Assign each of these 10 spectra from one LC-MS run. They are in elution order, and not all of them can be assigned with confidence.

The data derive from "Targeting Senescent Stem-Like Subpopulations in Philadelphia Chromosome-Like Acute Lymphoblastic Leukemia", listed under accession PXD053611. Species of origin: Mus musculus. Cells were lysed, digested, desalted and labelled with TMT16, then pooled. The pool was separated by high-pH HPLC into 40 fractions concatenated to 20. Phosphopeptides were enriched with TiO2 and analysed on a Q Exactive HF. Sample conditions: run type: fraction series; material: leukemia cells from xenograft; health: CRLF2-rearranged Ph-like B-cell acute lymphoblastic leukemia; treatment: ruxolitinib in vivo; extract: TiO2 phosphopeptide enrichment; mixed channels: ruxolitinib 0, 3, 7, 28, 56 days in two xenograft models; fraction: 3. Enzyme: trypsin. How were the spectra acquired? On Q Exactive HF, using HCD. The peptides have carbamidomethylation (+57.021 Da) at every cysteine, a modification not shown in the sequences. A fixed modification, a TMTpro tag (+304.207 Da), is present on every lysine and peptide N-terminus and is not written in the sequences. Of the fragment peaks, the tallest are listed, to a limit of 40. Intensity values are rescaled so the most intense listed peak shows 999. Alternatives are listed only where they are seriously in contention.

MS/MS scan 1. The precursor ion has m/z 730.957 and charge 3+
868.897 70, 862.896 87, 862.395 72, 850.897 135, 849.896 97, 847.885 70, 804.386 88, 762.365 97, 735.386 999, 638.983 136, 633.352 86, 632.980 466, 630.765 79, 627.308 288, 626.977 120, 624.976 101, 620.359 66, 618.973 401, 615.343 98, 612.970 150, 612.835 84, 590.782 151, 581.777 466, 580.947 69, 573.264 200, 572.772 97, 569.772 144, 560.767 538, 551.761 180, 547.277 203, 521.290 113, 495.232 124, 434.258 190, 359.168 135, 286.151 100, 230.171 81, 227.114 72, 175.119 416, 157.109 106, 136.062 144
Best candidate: ESVDSRDS(ph)S(ph)HS(ph)RER [uncertain] / ESVDS(ph)RDS(ph)SHS(ph)RER [outside chance] / ESVDS(ph)RDS(ph)S(ph)HSRER [outside chance] / ESVDS(ph)RDSS(ph)HS(ph)RER [outside chance]
Too few site-determining ions to place the modification firmly.
Fragment assignments, taking the likeliest candidate: y1-H2O at 157.109; y1 at 175.119; y2-H2O at 286.151; int. DSR at 359.168; b1 at 434.258; b2 at 521.290; b7²⁺ at 547.277; b3 at 620.359; b4 at 735.386

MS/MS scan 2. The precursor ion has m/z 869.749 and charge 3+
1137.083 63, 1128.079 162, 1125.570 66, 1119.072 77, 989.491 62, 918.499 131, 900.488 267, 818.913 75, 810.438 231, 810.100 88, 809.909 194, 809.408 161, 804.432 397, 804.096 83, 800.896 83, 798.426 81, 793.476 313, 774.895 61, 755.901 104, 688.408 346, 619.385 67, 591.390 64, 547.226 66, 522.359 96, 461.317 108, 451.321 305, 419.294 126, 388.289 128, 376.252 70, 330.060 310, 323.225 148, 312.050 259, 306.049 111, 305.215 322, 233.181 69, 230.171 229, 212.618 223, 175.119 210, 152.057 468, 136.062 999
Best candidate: RSAS(ph)PDYNRTNS(ph)PSSAK with an M+1 precursor [probable]
Modifications: phosphorylation on S4 and phosphorylation on S12
Calculated monoisotopic mass: 2605.2184 Da
Share of listed intensity explained: 28%
Order not fixed by the main ion series: S2-A3, S4-S12, P13-S15
Fragment assignments: tag ion at 305.215; y1 at 451.321; b1 at 461.317; y2 at 522.359; a3 at 591.390; b3 at 619.385; b4-H3PO4 at 688.408; y11-H3PO4²⁺ at 755.901; b11-H3PO4²⁺ at 774.895; y5 at 793.476; b6-H3PO4 at 900.488

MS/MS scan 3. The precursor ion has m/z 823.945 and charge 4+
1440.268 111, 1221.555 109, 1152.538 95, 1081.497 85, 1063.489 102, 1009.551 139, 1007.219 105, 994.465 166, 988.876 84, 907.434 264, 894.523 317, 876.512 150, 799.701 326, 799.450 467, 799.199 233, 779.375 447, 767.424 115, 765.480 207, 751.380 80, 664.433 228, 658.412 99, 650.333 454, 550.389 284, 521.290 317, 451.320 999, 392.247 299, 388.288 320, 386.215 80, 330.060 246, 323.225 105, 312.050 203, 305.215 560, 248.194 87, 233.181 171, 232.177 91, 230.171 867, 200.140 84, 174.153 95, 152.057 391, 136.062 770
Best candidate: SEEEQSSAS(ph)VKKDETNVK with an M+1 precursor [probable]
Modifications: phosphorylation on S9
Calculated monoisotopic mass: 3290.7389 Da
Share of listed intensity explained: 62%
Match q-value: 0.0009
Order not fixed by the main ion series: V10-K12
Fragment assignments: tag ion at 305.215; b1 at 392.247; y1 at 451.320; b2 at 521.290; y2 at 550.389; b3 at 650.333; y9³⁺ at 658.412; y3 at 664.433; a4 at 751.380; y4 at 765.480; b4 at 779.375; precursor-H3PO4⁴⁺ at 799.199; precursor-H3PO4⁴⁺+i at 799.450; precursor-H3PO4⁴⁺+2i at 799.701; y5-H2O at 876.512; y5 at 894.523; b5 at 907.434; b6 at 994.465; y6 at 1009.551; b7-H2O at 1063.489; b7 at 1081.497; b8 at 1152.538; b9-H3PO4 at 1221.555

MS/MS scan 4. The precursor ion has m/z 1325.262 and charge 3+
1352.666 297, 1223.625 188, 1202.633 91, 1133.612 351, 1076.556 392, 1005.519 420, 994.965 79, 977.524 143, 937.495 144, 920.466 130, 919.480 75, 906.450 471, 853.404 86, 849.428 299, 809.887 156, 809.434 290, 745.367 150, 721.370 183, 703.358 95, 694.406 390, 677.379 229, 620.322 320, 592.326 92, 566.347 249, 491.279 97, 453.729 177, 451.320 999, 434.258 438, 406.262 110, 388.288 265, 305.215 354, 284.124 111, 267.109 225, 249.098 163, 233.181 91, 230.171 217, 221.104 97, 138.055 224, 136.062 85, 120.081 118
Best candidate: EGETQS(ph)GTFEHESQSDFQNSQSPVQEQDK with an M+2 precursor [probable]
Modifications: phosphorylation on S6
Calculated monoisotopic mass: 3970.7627 Da
Share of listed intensity explained: 44%
Order not fixed by the main ion series: S6-E26
Fragment assignments: immonium F at 120.081; tag ion at 305.215; a1 at 406.262; b1 at 434.258; y1 at 451.320; b2 at 491.279; y2 at 566.347; a3 at 592.326; b3 at 620.322; y3-NH3 at 677.379; y3 at 694.406; b4-H2O at 703.358; b4 at 721.370; b5 at 849.428

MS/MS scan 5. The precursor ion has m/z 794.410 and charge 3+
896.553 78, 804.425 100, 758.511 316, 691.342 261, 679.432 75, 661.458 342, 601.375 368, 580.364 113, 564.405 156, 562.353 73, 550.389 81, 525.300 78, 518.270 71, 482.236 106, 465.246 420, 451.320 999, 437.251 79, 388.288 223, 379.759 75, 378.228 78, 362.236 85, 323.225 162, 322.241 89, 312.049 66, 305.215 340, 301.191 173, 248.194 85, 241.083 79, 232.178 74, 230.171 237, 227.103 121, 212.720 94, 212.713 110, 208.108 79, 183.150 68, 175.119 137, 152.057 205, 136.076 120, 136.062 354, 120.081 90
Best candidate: RAS(ph)PGLS(ph)MPSSSPPIK with an M+1 precursor [favoured] / RAS(ph)PGLSMPSSS(ph)PPIK with an M+1 precursor [outside chance]
Too few site-determining ions to place the modification firmly.
Fragment assignments, taking the likeliest candidate: b3-H3PO4²⁺ at 301.191; tag ion at 305.215; b5-H3PO4²⁺ at 378.228; y4²⁺ at 379.759; y1 at 451.320; b7-H3PO4²⁺ at 518.270; y2 at 564.405; b3-H3PO4 at 601.375; y3 at 661.458; y4 at 758.511

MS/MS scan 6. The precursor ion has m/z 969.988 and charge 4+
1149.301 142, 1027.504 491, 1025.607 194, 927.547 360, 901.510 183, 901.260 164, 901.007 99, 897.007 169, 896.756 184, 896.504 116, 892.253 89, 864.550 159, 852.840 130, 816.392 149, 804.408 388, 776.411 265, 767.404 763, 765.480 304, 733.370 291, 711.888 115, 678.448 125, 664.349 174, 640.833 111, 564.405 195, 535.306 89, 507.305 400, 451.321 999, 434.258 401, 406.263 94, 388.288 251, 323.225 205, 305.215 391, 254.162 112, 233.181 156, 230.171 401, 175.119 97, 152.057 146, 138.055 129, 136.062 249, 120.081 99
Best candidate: ETES(ph)APGS(ph)PRAVT(ph)PVPTKTEEVSNLK [probable]
Modifications: phosphorylation on S4, phosphorylation on S8 and phosphorylation on T13
Calculated monoisotopic mass: 3875.9182 Da
Share of listed intensity explained: 45%
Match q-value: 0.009
Order not fixed by the main ion series: S4-T13, P14-V15, P16-E21
Fragment assignments: int. PR at 254.162; tag ion at 305.215; a1 at 406.263; b1 at 434.258; y1 at 451.321; b2 at 535.306; y2 at 564.405; b3 at 664.349; y3 at 678.448; b4-H3PO4 at 733.370; y4 at 765.480; b5-H3PO4 at 804.408; y5 at 864.550; y11²⁺ at 927.547; y13²⁺ at 1025.607

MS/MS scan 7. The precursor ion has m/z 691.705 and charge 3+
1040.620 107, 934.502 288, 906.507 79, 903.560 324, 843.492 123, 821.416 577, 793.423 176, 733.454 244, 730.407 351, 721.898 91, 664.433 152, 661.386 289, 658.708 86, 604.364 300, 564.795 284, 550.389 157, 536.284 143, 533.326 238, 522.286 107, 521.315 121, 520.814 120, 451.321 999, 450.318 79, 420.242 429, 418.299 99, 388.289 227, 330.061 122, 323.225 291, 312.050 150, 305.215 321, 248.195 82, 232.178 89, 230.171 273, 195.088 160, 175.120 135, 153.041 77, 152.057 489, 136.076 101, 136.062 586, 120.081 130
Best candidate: DLAGCIHGLS(ph)NVK with an M+1 precursor [secure]
Modifications: phosphorylation on S10
Calculated monoisotopic mass: 2071.0783 Da
Share of listed intensity explained: 61%
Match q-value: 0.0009
Order not fixed by the main ion series: L9-S10
Fragment assignments: int. HG at 195.088; tag ion at 305.215; b1 at 420.242; y1 at 451.321; y7-H3PO4²⁺ at 520.814; y7-H3PO4²⁺+i at 521.315; b2 at 533.326; b7²⁺ at 536.284; y2 at 550.389; b8²⁺ at 564.795; b3 at 604.364; precursor-H3PO4³⁺ at 658.708; b4 at 661.386; y3 at 664.433; y4-H3PO4 at 733.454; a5 at 793.423; b5 at 821.416; y6-H3PO4 at 903.560; a6 at 906.507; b6 at 934.502; y7-H3PO4 at 1040.620

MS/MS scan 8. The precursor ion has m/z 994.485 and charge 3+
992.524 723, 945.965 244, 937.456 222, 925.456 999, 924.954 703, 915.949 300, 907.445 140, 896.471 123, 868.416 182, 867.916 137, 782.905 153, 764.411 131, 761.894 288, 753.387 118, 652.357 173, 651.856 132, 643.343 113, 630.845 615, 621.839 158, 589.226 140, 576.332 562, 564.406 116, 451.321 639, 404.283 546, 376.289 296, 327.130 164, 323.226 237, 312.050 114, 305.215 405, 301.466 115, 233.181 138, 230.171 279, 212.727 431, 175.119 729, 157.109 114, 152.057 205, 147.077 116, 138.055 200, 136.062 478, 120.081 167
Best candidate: VGDTSLDPNDFDFTVTGRGSPS(ph)RR with an M+1 precursor [outside chance] / VGDTSLDPNDFDFTVTGRGS(ph)PSRR with an M+1 precursor [outside chance] / VGDTSLDPNDFDFT(ph)VTGRGSPSRR with an M+1 precursor [outside chance] / VGDTSLDPNDFDFTVT(ph)GRGSPSRR with an M+1 precursor [outside chance]
Too few site-determining ions to place the modification firmly.
Fragment assignments, taking the likeliest candidate: immonium F at 120.081; y1-H2O at 157.109; y1 at 175.119; tag ion at 305.215; int. DPN at 327.130; a1 at 376.289; b1 at 404.283; b3 at 576.332; int. PNDFD at 589.226; y12-H3PO4²⁺ at 651.856; y12-H3PO4²⁺+i at 652.357; b5 at 764.411; y14-H3PO4²⁺ at 782.905; y17-H3PO4²⁺ at 945.965; b7 at 992.524

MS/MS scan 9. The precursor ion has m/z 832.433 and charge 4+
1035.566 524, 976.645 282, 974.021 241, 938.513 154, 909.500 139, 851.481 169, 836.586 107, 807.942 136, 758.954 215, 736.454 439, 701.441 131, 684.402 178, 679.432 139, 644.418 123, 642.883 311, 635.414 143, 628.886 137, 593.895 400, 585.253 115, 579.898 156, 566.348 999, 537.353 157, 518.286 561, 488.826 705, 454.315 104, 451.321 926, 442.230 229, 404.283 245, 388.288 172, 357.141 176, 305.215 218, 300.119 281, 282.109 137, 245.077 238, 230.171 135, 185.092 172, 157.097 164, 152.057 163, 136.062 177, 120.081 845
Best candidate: VKAS(ph)PITNDGEDEFVPSDGLDK with an M+1 precursor [secure]
Modifications: phosphorylation on S4
Calculated monoisotopic mass: 3324.6948 Da
Share of listed intensity explained: 88%
Order not fixed by the main ion series: S4-I6, T7-D9, G10-V15
Fragment assignments: immonium F at 120.081; int. PS-CO at 157.097; int. PS at 185.092; int. ED at 245.077; int. PSD-H2O at 282.109; int. PSD at 300.119; tag ion at 305.215; int. PSDG at 357.141; b1 at 404.283; y1 at 451.321; b3²⁺ at 454.315; b4-H3PO4²⁺ at 488.826; y7²⁺ at 518.286; b5-H3PO4²⁺ at 537.353; y2 at 566.348; int. PSDGLD at 585.253; b6-H3PO4²⁺ at 593.895; b6²⁺ at 642.883; b7-H3PO4²⁺ at 644.418; y3 at 679.432; b7-H2O²⁺ at 684.402; b8-H3PO4²⁺ at 701.441; y4 at 736.454; b9-H3PO4²⁺ at 758.954; b9²⁺ at 807.942; b2 at 836.586; y5 at 851.481; b12-H3PO4²⁺ at 909.500; y6 at 938.513; b13-H3PO4²⁺ at 974.021; b4-H3PO4 at 976.645; y7 at 1035.566

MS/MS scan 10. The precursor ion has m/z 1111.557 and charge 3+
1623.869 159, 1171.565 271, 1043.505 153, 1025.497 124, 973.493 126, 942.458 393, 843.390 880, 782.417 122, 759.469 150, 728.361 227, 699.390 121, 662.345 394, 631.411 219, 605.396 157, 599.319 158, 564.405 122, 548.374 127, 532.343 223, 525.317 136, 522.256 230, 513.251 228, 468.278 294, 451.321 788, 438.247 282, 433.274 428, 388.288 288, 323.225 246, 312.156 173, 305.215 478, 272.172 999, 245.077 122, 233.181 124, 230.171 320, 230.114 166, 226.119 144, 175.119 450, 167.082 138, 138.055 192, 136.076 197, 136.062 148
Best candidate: QVVQT(ph)PNTVLSTPFRTPSNGAEGLT(ph)PR with an M+1 precursor [favoured]
Fragment assignments: y1 at 175.119; y2 at 272.172; tag ion at 305.215; b1 at 433.274; y5-H3PO4 at 525.317; b2 at 532.343; b3 at 631.411; b4 at 759.469; y8-H3PO4 at 782.417